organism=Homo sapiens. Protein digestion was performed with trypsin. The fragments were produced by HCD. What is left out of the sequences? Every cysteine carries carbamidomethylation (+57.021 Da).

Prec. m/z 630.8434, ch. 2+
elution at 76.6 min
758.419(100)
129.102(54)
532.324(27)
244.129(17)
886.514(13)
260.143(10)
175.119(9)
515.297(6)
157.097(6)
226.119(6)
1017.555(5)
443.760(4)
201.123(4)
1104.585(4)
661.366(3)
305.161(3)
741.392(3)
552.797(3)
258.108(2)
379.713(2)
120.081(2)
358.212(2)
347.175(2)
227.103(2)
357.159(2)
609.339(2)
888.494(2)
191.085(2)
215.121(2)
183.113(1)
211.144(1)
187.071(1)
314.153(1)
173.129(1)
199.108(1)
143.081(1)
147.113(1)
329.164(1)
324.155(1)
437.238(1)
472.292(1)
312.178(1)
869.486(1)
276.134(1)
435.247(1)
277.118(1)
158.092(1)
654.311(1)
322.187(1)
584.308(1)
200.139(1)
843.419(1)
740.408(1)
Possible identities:
- [Carbamyl]-LSMKPEPLFR (99%)
PTMs: carbamylation on the N-terminus
Formula: C57H93N15O15S
Calculated monoisotopic mass: 1259.6696 Da
Species: Homo sapiens
Fragment annotation:
imm. F	120.081
a1	129.102
b1	157.097
y1-NH3	158.092
y1	175.119
int PE-CO	199.108
int PL	211.144
b2-H2O	226.119
int PE	227.103
b2	244.129
int MK	260.143
y2-NH3	305.161
y2	322.187
int PEP	324.155
a3	347.175
b3-H2O	357.159
int PLF	358.212
y6^2	379.713
y7-NH3^2	435.247
int PEPL	437.238
y7^2	443.760
y4-NH3	515.297
y4	532.324
y9^2	552.797
int PEPLF	584.308
y5	661.366
y6-H2O	740.408
y6-NH3	741.392
y6	758.419
y7-NH3	869.486
y7	886.514
y8	1017.555
y9	1104.585